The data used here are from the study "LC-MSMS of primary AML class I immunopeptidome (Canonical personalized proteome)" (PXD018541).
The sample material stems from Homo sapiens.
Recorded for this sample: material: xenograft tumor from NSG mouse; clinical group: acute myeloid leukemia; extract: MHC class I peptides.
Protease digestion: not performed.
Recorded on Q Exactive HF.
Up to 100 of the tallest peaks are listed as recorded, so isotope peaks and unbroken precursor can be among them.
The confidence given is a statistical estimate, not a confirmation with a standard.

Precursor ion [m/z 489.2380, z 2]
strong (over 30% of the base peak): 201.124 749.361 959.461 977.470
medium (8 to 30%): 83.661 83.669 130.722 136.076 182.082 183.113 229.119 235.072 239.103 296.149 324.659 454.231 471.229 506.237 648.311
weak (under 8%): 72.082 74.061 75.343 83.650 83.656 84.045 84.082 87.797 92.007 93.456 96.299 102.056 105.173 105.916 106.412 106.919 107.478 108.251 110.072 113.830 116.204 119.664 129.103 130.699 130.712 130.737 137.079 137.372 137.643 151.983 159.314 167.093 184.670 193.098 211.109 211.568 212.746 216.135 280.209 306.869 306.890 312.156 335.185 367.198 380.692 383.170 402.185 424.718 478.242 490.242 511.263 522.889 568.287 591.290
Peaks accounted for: 182.082 is y1, 239.103 is y2, 367.198 is y3, 454.231 is y4, 591.290 is y5, 296.149 is y5++, 648.311 is y6, 324.659 is y6++, 749.361 is y7, 424.718 is y8++, 229.119 is b2, 211.109 is b2-H2O, 312.156 is b3-H2O, 506.237 is b5-H2O, 102.056 is a1, 201.124 is a2, 977.470 is p, 216.135 is SK internal, 383.170 is TGHS internal, 72.082 is imm(V), 74.061 is imm(T), 84.045 is imm(E-H2O), 84.082 is imm(K-NH3), 110.072 is imm(H), 136.076 is imm(Y), 137.079 is imm(Y) iso1
Candidate: EVTGHSKGY (confidence 99%)
Mods: none
Molecular formula: C42H64N12O15
Backbone bonds with an ion: 8 of 8
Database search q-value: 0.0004
Residues the ladder does not order: none